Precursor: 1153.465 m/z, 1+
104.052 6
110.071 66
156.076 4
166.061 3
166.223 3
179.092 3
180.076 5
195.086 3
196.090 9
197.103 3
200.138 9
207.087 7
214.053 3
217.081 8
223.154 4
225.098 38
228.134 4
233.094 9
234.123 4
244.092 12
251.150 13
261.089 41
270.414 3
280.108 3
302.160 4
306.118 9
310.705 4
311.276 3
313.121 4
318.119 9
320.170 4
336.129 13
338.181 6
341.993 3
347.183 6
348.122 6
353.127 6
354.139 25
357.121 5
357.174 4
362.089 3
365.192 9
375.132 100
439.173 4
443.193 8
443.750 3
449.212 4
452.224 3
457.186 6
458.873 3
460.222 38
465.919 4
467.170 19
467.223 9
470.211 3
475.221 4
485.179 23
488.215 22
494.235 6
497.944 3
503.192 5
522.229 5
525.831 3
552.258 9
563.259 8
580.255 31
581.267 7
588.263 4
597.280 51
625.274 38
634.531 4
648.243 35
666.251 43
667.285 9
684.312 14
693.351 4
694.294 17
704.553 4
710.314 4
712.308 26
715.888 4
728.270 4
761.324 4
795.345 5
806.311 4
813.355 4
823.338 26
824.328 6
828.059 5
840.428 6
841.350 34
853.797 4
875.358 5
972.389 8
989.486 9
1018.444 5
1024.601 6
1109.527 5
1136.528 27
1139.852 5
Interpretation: MENIHSEMY
Confidence: confident
PTMs: none
Chemical formula: C48H72N12O17S2
Intensity explained: 70%
Protein match: Ribonucleoside-diphosphate reductase subunit M2 (RRM2, P31350)
Species: Homo sapiens
Explained peaks:
* 313.121 = y2
* 666.251 = y5
* 261.089 = b2
* 375.132 = b3
* 488.215 = b4
* 625.274 = b5
* 712.308 = b6
* 841.350 = b7
* 972.389 = b8
* 648.243 = y5-H2O
* 761.324 = y6-H2O
* 694.294 = b6-H2O
* 823.338 = b7-H2O
* 824.328 = b7-NH3
* 233.094 = a2
* 460.222 = a4
* 597.280 = a5
* 684.312 = a6
* 813.355 = a7
* 197.103 = int. HS-CO
* 200.138 = int. NI-CO
* 207.087 = int. HS-H2O
* 217.081 = int. SE
* 223.154 = int. IH-CO
* 225.098 = int. HS
* 228.134 = int. NI
* 244.092 = int. EN
* 251.150 = int. IH
* 320.170 = int. IHS-H2O
* 336.129 = int. HSE-H2O
* 338.181 = int. IHS
* 348.122 = int. SEM
* 354.139 = int. HSE
* 357.174 = int. ENI
* 365.192 = int. NIH
* 452.224 = int. NIHS
* 467.223 = int. IHSE
* 485.179 = int. HSEM
* 494.235 = int. ENIH
* 104.052 = imm. M
* 110.071 = imm. H

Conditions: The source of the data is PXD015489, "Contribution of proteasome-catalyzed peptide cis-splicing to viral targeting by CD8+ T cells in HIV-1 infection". Species of origin: Homo sapiens. Keep in mind that nobody digested this sample with a protease before measuring it. The mass spectrometer was Orbitrap Fusion Lumos.